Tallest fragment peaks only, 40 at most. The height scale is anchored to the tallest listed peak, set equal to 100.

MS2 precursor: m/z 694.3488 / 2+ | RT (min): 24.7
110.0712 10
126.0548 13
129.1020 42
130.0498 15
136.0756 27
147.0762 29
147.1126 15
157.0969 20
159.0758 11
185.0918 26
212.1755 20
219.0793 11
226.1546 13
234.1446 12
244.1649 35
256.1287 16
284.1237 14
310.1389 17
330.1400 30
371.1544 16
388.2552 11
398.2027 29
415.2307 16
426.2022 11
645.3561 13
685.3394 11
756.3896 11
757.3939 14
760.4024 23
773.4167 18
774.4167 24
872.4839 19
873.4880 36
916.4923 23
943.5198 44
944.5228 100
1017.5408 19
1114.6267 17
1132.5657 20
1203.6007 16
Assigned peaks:
y1 +K	147.1126
y2 +P	244.1649
y7	760.4024
y9 +GV	916.4923
y10 +T	1017.5408
y11 +D	1132.5657
y12 +A	1203.6007
b2 +SP	185.0918
b3 +A	256.1287
b4 +D	371.1544
y1-H2O	129.1020
y2-H2O	226.1546
a2	157.0969
precursor-H2O^2+	685.3394
int. PAD	284.1237
Sequence: SPADTGVGVQTMPK [almost certain, 99%]
Chemical formula: C58H98N16O21S
Theoretical neutral mass: 1386.6813 Da
Mass error: +1.2 ppm
Bonds covered: 7 of 13
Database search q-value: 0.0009
Source protein: Protein lingerer (LOC103517494, A0A3Q0JAC5)
Position in protein: 569-582
Residues the ladder does not order: S1-P2, G6-V7, G8-M12

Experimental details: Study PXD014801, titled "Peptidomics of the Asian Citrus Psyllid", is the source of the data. The sample was obtained from Diaphorina citri. Data were acquired on peptides that had not been treated with a protease. MS used: Orbitrap Fusion Lumos.